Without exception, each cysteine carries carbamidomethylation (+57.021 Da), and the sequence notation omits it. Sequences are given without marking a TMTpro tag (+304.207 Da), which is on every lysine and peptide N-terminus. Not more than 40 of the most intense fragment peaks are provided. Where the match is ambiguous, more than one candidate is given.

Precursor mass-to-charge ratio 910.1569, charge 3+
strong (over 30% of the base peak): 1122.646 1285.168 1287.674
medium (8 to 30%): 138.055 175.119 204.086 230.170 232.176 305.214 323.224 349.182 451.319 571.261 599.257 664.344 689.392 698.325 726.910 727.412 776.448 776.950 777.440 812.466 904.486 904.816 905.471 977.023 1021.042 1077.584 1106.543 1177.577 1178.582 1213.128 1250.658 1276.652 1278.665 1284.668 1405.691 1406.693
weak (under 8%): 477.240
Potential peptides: {"TEELNKEVASNSELVQSSR": "99%"}
Modified residues: only the fixed ones; Chemical formula: C102[13C]14H196N28[15N]4O42; Monoisotopic mass: 2727.4536 Da; Mass error: -1.7 ppm; Explained intensity: 42%; Backbone bonds with an ion: 11 of 18; Protein: Keratin, type I cytoskeletal 16 (KRT16, P08779); Measured neutral mass: 2727.449 Da; Order not shown by the fragments: T1-E3, N5-K6, S10-N11, S12-E13, L14-V15
Labelled peaks:
y1 175.119
y3 349.182
y4 477.240
y6 689.392
y8 905.471
y10 1106.543
y11 1177.577
y12 1276.652
y13 1405.691
b3 664.344
b4 777.440
b7 2+ 726.910
b8 2+ 776.448
p-NH3 3+ 904.486
intact tag 305.214
b7 2+ isotope 727.412
b8 2+ isotope 776.950
p-NH3 3+ isotope 904.816
y11 isotope 1178.582
y13 isotope 1406.693

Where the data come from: The sample originates from Homo sapiens. Digestion enzyme: trypsin. Fragment spectra were generated by HCD and measured on Orbitrap Exploris 480.